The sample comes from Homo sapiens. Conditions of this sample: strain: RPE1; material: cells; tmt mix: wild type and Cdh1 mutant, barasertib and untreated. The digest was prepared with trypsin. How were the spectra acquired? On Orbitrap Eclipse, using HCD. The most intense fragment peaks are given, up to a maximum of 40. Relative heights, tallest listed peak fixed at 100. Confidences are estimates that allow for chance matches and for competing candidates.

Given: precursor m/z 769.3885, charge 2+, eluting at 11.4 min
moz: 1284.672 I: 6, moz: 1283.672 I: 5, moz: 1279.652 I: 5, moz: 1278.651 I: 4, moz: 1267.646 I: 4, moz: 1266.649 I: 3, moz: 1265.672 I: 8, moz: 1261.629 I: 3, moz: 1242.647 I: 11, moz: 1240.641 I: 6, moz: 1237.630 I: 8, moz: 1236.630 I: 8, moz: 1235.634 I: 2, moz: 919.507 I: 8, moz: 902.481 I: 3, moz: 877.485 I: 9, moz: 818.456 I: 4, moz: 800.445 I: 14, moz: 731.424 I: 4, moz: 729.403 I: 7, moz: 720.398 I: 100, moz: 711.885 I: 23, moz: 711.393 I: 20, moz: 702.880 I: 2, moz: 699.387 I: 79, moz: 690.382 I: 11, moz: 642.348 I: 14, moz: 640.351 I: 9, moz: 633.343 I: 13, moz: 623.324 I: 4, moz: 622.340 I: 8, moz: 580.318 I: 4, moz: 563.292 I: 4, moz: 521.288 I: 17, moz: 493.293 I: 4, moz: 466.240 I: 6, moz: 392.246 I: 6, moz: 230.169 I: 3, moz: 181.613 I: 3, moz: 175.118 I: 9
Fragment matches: [(175.118, "y1"), (640.351, "y5"), (392.246, "b1"), (521.288, "b2"), (731.424, "b4"), (622.340, "y5-H2O"), (623.324, "y5-NH3"), (919.507, "y8-H3PO4"), (800.445, "b5-H3PO4"), (1265.672, "b9-H3PO4"), (633.343, "b9-H3PO4++"), (493.293, "a2"), (720.398, "precursor-H3PO4++"), (466.240, "PPRD internal")]
Likeliest peptide: (tmtpro)-SEPIS(ph)PPRDR
Estimated confidence: very high, 99%
Competing matches: none
Formula: C56[13C]7H106N17[15N]2O23P | Monoisotopic mass: 1536.7622 Da | Explained intensity: 45% | Cleavages seen: 5 of 9 | Precursor neutral mass: 1536.762 Da | Order taken from the database: P3-I4, P6-D9